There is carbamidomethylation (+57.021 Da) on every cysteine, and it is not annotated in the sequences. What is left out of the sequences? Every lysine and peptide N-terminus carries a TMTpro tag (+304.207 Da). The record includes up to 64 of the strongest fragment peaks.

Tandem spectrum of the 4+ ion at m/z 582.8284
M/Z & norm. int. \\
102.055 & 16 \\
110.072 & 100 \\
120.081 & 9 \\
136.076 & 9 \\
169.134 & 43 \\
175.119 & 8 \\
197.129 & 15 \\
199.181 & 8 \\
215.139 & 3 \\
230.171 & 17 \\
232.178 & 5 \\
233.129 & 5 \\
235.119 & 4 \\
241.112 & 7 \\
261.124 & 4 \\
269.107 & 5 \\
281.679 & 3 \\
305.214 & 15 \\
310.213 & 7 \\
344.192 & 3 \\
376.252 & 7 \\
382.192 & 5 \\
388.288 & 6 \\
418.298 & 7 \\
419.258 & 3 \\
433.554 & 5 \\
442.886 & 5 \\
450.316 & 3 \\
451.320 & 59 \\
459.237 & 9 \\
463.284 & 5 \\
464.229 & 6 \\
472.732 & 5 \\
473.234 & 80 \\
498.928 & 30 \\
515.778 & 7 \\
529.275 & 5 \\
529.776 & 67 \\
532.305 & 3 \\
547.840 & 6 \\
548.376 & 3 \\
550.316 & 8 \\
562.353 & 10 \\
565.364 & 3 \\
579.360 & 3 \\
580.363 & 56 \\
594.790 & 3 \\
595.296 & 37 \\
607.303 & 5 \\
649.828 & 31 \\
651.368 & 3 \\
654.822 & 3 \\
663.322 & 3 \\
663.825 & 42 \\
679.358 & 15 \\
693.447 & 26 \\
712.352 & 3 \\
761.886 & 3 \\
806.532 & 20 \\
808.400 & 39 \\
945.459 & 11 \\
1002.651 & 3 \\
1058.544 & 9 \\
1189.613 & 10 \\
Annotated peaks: 110.07 immonium H; 473.23 b6++; 529.78 b7++; 451.32 y1; 580.36 y2; 169.13 internal PV-CO; 663.83 b9++; 808.40 b5; 595.30 b8++; 693.45 y3; 806.53 y4; 102.06 immonium E; 305.21 cleaved tag; 197.13 internal PV; 679.36 b4; 945.46 b6; 562.35 y2-H2O; 1058.54 b7; 550.32 b3; 310.21 internal PVL; 241.11 internal MH-CO; 376.25 b1; 464.23 b6-H2O++; 463.28 b2; 382.19 internal HLM; 442.89 b9+++; 269.11 internal MH; 235.12 internal HP; 761.89 b11++; 1002.65 y6; 712.35 b10++; 532.31 b3-H2O; 281.68 y2-H2O++; 651.37 a4; 654.82 b9-H2O++
Call: ASSEEHLMHPVLIEK
Confidence: almost certain
Elemental formula: C91[13C]14H172N22[15N]4O30S; Mass error: +1.7 ppm; Intensity explained: 77%; Backbone bonds with an ion: 14 of 14

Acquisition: Sampled organism(s): Arabidopsis thaliana. Recorded for this sample: material: seedlings; medium: MS solid medium. The digesting enzyme was trypsin. The spectra come from Q Exactive HF, and fragmentation was by HCD.